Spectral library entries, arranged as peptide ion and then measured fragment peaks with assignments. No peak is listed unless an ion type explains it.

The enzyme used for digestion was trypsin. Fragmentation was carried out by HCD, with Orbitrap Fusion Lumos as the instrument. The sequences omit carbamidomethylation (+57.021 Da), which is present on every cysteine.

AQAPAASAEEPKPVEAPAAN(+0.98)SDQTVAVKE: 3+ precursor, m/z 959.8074
169.097 19 internal AP
172.108 5 a2
183.076 47 b2-NH3
200.103 100 b2
226.155 26 internal PK
240.134 32 internal APA
271.140 49 b3
276.155 41 y2
311.171 9 internal APAA
326.171 6 internal PVE
327.167 9 internal PAAS
351.166 7 b4-NH3
355.161 6 internal PAAN(+0.98)
375.224 10 y3
397.208 9 internal PVEA
398.203 6 internal PAASA
446.260 17 y4
510.268 7 b6
527.246 13 internal PAASAE
545.328 7 y5
622.354 17 internal PKPVEA
646.378 6 y6
665.827 19 y13 2+
774.433 9 y7
926.422 6 b10
976.497 35 y9
1023.479 11 b11
1091.519 13 y10
1141.060 5 y22 2+
1141.559 11 y22 2+ isotope
1162.554 14 y11
1184.576 17 y23 2+
1220.096 8 y24 2+
1233.592 11 y12
1255.613 8 y25 2+
1304.139 43 y26 2+
1330.645 53 y13
1339.656 18 y27 2+
1401.680 10 y14
1530.722 7 y15
1547.758 6 b16
1726.844 22 y17
1951.983 8 y19
1952.996 11 y19 isotope
How sure: 95%

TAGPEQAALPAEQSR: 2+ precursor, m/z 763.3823
145.097 3 a2
173.092 4 b2
175.118 7 y1
227.102 9 internal PE
262.152 3 y2
266.113 5 internal GPE-H2O
284.123 12 internal GPE
337.148 5 internal PEQ-H2O
355.160 13 internal PEQ
390.209 4 y3
412.182 9 internal GPEQ
438.200 4 b5-H2O
637.294 4 b7-H2O
640.319 4 y12-NH3 2+
648.831 10 y12 2+
655.304 4 b7
677.339 7 y13 2+
687.341 100 y6
708.328 4 b8-H2O
800.423 36 y7
839.423 4 b9
871.462 59 y8
942.499 49 y9
1070.557 19 y10
1199.594 7 y11
How sure: 99%